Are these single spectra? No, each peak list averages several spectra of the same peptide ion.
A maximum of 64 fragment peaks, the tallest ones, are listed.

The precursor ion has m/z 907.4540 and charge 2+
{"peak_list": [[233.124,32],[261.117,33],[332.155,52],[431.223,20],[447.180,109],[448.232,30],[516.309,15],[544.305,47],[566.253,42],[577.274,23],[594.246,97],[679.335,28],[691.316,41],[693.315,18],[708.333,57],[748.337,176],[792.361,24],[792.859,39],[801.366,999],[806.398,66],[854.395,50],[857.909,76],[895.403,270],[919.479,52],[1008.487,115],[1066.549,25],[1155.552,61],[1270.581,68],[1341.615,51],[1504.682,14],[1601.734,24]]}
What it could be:
  VLPYADFIFGNETEAK 99%
Mods: none
Explained intensity: 92%
Marked peaks: y14^2 at 801.37, y8 at 895.40, y7 at 748.34, y9 at 1008.49, int. PYAD at 447.18, int. PYADF at 594.25, y15^2 at 857.91, y11 at 1270.58, b7 at 806.40, y10 at 1155.55, int. PYA at 332.16, b8 at 919.48, y12 at 1341.62, b5 at 544.31, y6 at 691.32, y14-NH3^2 at 792.86, int. PY at 261.12, int. PY-CO at 233.12, y4 at 448.23, b9 at 1066.55, y14-H2O^2 at 792.36, y14 at 1601.73, y5 at 577.27, a5 at 516.31, y13 at 1504.68

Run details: Organism(s): Zea mays. The data were collected using CID fragmentation.